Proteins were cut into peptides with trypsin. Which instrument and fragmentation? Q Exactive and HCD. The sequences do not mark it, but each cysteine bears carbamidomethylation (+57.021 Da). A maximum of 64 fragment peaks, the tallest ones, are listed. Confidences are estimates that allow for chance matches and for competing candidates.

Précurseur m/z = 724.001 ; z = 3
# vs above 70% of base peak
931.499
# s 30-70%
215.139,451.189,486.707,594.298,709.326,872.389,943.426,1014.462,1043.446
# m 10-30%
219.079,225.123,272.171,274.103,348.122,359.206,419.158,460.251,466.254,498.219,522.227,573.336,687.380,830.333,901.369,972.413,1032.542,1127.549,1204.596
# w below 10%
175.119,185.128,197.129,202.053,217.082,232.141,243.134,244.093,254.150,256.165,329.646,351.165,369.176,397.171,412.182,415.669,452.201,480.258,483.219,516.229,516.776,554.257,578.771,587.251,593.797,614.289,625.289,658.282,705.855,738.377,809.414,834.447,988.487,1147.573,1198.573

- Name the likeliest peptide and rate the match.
  AM(ox)EAPAAGDAAALAAYN(deam)NTFGR
Estimated probability: 95%

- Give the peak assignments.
  175.12 is y(1) | 232.14 is y(2) | 480.26 is y(4) | 594.30 is y(5) | 709.33 is y(6) | 872.39 is y(7) | 943.43 is y(8) | 1014.46 is y(9) | 1127.55 is y(10) | 1198.57 is y(11) | 219.08 is b(2) | 348.12 is b(3) | 419.16 is b(4) | 587.25 is b(6) | 658.28 is b(7) | 830.33 is b(9) | 901.37 is b(10) | 972.41 is b(11) | 1043.45 is b(12) | 185.13 is internal-AL | 244.09 is internal-AGD | 256.17 is internal-AAL | 369.18 is internal-EAPA | 412.18 is internal-PAAGD | 483.22 is internal-PAAGDA